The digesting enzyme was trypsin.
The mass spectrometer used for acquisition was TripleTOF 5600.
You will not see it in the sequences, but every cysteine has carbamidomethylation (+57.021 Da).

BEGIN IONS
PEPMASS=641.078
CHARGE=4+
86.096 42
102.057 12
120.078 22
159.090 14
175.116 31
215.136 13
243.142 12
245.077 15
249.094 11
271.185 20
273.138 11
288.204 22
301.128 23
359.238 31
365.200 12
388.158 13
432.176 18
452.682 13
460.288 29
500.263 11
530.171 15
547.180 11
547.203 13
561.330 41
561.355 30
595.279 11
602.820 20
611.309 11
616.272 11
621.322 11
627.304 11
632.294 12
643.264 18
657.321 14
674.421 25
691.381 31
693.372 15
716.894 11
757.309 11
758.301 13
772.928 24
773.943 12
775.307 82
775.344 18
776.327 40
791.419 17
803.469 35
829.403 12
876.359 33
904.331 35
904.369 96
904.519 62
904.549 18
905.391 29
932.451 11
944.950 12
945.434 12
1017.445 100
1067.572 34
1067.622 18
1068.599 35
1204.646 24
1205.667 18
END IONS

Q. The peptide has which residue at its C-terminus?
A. Arginine, symbol R.

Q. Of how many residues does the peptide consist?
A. The peptide is 21 residues long.

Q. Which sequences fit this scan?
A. CDRDLDELIVQHYTELTTAIR (prob. 99%)

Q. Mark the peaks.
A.
  1017.445 b8
  775.307 b6
  904.519 y8
  86.096 imm. L/I
  561.330 y5
  904.331 b7
  803.469 y7
  1067.572 y9
  876.359 a7
  359.238 y3
  175.116 y1
  460.288 y4
  674.421 y6
  772.928 y13++
  1204.646 y10
  301.128 int(HY)
  288.204 y2
  602.820 y10++
  245.077 int(DE)
  530.171 b4-NH3
  388.158 b6++
  452.682 b7++
  547.203 b4
  273.138 int(HY-CO)

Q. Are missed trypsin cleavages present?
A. 1 in total, after R3.

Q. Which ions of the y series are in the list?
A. y1, y2, y3, y4, y5, y6, y7, y8, y9, y10 and y13.